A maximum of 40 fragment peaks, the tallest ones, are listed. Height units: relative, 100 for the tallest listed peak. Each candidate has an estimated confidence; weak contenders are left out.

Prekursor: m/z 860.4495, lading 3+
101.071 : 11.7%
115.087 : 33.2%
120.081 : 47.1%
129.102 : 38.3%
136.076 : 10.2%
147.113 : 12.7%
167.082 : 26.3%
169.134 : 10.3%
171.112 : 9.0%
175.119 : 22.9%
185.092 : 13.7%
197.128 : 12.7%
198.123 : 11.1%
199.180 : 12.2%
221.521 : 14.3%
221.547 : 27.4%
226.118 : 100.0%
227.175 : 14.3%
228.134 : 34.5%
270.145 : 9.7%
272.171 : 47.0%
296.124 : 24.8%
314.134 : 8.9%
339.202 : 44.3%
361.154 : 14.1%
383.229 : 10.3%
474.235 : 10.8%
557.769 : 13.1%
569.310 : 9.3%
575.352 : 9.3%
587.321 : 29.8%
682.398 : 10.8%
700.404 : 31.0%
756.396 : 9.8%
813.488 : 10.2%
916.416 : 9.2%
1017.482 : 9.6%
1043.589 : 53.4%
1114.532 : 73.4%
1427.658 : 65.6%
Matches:
* ILTC[Carbamidomethyl]VLLPQLPSEPTC[Carbamidomethyl]QENLPR selected as M+1: 0.85
Modifications: carbamidomethylation on C4 and carbamidomethylation on C16; Chemical formula: C112H188N30O35S2; Intensity explained: 49%; Protein match: Leucine-rich repeat-containing protein 1 (LRRC1, Q9BTT6); Protein positions: 410-431; Stretches of unproven order: T3-V5, P8-L10, P11-E13, T15-C16, Q17-L20
Interpreted peaks:
- immonium Q, 101.071
- y1, 175.119
- a2, 199.180
- b2, 227.175
- y2, 272.171
- internal-PSE-H2O, 296.124
- internal-PSE, 314.134
- internal-LPQ, 339.202
- internal-TC[Carbamidomethyl]V, 361.154
- internal-LTC[Carbamidomethyl]V, 474.235
- y9^2, 557.769
- b5-H2O, 569.310
- b5, 587.321
- b6-H2O, 682.398
- b6, 700.404
- y6, 756.396
- b7, 813.488
- y8, 1017.482
- y9, 1114.532
- y12, 1427.658

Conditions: The sample analysed here came from Homo sapiens. Recorded for this sample: material: colon tissue; method: LC-MS/MS, Q Exactive HF. Enzymatic digestion was performed using trypsin. These are HCD spectra.